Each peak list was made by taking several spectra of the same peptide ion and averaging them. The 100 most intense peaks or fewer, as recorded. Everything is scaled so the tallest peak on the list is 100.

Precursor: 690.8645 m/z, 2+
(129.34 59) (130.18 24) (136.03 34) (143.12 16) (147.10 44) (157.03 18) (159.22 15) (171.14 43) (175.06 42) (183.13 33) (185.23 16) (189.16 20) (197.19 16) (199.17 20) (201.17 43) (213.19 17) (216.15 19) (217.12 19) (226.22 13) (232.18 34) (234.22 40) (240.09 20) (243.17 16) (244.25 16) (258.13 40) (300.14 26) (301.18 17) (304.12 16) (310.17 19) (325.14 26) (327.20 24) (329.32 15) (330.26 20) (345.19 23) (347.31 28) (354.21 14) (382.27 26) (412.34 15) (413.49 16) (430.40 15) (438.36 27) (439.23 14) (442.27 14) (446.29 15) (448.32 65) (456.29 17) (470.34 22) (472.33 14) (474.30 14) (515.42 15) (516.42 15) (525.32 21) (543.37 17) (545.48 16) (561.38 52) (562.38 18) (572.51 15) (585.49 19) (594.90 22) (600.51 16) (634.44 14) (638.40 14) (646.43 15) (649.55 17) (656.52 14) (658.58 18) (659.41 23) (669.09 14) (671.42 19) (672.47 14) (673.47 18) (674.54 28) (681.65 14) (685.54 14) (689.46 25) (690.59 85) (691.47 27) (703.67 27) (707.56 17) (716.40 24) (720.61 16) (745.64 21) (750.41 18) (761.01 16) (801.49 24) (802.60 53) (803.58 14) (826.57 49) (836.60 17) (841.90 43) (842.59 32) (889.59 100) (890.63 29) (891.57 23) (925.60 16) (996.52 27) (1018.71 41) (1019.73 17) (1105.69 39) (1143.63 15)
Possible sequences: {"SSTSESGAIITISK": "99%"}
PTMs: none; Theoretical neutral mass: 1379.7144 Da; Backbone bonds with an ion: 11 of 13; Stretches of unproven order: S13-K14
Peak labels:
ion	m/z
a2 or y1	147.10
b2-H2O	157.03
b2	175.06
y2	234.22
b3-H2O	258.13
y3-H2O	329.32
y3-NH3	330.26
b4-H2O	345.19
y3	347.31
y4	448.32
b5-H2O	474.30
y5	561.38
y5+i	562.38
y6-H2O	656.52
y6	674.54
y7	745.64
y8	802.60
y8+i	803.58
y9	889.59
y9+i	890.63
y10	1018.71
y10+i	1019.73
y11	1105.69

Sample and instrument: The sample under study is from Zea mays. Note that fragmentation was by HCD. Fragments were measured at unit resolution, so match them within 0.5 m/z.